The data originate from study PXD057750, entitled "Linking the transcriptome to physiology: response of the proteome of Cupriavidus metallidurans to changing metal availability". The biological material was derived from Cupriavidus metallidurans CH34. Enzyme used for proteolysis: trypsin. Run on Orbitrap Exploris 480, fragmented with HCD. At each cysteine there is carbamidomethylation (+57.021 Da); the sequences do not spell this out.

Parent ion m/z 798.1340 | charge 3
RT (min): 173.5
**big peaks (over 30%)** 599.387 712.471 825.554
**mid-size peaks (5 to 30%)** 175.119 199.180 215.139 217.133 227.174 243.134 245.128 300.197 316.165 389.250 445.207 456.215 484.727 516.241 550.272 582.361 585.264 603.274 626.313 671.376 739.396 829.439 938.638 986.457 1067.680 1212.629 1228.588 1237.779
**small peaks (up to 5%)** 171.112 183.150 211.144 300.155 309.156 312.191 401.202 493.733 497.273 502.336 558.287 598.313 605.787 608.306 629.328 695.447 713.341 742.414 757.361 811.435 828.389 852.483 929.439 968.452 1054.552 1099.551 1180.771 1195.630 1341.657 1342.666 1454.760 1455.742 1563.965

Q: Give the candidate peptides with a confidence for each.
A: LLPFAEASPGATGLELLLPLTLR (prob. 0.99)

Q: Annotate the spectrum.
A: 599.387 y5 | 712.471 y6 | 825.554 y7 | 938.638 y8 | 1067.680 y9 | 199.180 a2 | 175.119 y1 | 603.274 internal PFAEAS | 227.174 b2 | 445.207 internal PFAE | 316.165 internal PFA | 516.241 internal PFAEA | 1212.629 b13 | 245.128 internal PF | 582.361 y5-NH3 | 243.134 internal LE | 300.197 y5++ | 829.439 b8 | 217.133 internal PF-CO | 1237.779 y11 | 215.139 internal LT | 389.250 y3 | 671.376 b6 | 742.414 b7 | 171.112 internal GL | 401.202 internal TGLE | 497.273 internal PGATGL | 211.144 internal LP | 183.150 internal LP-CO | 1454.760 b15 | 502.336 y4 | 1180.771 y10 | 1054.552 b11 | 695.447 y6-NH3 | 312.191 internal PLT | 811.435 b8-H2O | 300.155 internal GLE

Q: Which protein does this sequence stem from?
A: Dihydroorotase (DHOase) (pyrX, Q1LJR4), residues 330 to 352.

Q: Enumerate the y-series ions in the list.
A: y1, y3, y4, y5, y6, y7, y8, y9, y10 and y11.

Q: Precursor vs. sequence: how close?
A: The m/z should be 798.1332 in theory, so the error is +1.0 ppm.

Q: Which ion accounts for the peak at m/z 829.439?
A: Ion b8 is the peak at m/z 829.439: the first 8 residues (LLPFAEAS), charge 1+.